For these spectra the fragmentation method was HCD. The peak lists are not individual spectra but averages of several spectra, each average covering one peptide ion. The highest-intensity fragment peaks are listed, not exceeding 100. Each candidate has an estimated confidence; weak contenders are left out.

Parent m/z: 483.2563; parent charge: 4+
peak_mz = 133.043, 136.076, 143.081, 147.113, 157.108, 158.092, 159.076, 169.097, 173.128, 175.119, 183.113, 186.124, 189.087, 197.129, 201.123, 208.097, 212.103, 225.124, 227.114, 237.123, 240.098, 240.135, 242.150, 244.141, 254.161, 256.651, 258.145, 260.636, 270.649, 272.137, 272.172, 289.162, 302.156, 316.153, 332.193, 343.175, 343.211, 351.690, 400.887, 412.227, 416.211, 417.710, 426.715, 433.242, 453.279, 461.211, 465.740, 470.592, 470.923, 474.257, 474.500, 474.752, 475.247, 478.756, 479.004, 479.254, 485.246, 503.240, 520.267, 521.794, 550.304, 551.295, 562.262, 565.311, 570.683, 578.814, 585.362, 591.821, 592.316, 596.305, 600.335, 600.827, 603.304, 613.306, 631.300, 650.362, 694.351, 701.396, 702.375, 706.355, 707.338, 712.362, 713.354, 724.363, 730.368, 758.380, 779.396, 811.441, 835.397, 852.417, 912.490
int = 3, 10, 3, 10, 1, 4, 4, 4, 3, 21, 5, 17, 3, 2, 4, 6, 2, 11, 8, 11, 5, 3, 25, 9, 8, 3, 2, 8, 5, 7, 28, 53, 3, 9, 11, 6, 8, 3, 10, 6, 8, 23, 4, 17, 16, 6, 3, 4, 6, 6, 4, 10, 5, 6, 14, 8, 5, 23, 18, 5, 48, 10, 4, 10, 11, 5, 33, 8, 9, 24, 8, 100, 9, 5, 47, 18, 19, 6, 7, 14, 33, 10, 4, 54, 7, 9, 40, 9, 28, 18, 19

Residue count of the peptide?
17 residues.

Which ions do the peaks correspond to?
ion	m/z
y1	175.119
y2	289.162
y4	461.211
y5	562.262
y7	758.380
y9 2+	521.794
y10 2+	550.304
y11 2+	600.827
y11 3+	400.887
y12 2+	650.362
b2	244.141
b3	343.211
b4	503.240
b5	631.300
b5 2+	316.153
b6	730.368
b7 2+	416.211
y1-H2O	157.108
y1-NH3	158.092
y2-NH3	272.137
y11-H2O 2+	591.821
y11-NH3 2+	592.316
b2-NH3	227.114
b6-H2O	712.362
a4	475.247
a5	603.304
a6	702.375
parent-H2O 4+	478.756
parent-NH3 4+	479.004
internal TG	159.076
internal VT-CO	173.128
internal VT-H2O	183.113
internal GK	186.124
internal PV	197.129
internal VT	201.123
internal VTG-H2O	240.135
internal RP	254.161
internal VTG	258.145
imm(C(cam))	133.043
parent-NH3 4+ iso1	479.254
b6-H2O iso1	713.354

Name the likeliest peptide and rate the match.
SRVC[+57.0215]QVTGKRPVTGN[+0.9840]NR (very strong)

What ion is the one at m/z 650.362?
At m/z 650.362: y12 2+, corresponding to the last 12 residues (VTGKRPVTGNNR), charge 2+.